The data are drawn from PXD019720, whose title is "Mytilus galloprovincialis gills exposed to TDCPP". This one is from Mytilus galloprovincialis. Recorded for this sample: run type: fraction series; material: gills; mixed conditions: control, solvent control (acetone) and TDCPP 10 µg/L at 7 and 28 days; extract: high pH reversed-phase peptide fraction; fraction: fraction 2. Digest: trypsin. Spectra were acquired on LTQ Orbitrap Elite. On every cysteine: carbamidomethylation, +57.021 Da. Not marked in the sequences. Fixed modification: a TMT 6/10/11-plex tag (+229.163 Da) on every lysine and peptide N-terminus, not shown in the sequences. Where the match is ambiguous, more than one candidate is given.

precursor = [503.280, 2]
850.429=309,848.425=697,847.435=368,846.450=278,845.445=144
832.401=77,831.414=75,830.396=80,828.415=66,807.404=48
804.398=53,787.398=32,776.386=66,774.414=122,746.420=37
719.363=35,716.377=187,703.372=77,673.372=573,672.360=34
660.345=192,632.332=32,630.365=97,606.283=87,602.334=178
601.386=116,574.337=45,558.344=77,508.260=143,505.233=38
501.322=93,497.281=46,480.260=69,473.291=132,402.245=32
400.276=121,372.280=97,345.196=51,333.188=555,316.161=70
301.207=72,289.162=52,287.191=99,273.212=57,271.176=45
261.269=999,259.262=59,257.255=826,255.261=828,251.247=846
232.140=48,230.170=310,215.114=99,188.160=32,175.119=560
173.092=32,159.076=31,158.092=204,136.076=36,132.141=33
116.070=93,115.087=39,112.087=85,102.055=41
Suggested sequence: GITGDTGR
Match probability: 99%
Formula: C38[13C]4H73N12[15N]O15; Calculated mass: 1004.5454 Da; Matched intensity: 30%; Measured neutral mass: 1004.545 Da; Residues the ladder does not order: none
Peak annotations:
673.372 b5
175.119 y1
333.188 y3
230.170 intact tag
158.092 y1-17
774.414 b6
400.276 b2
287.191 b1
215.114 y2-17
372.280 a2
501.322 b3
606.283 y6
112.087 imm(R-17)
558.344 b4
316.161 y3-17
232.140 y2
505.233 y5
746.420 a6
719.363 y7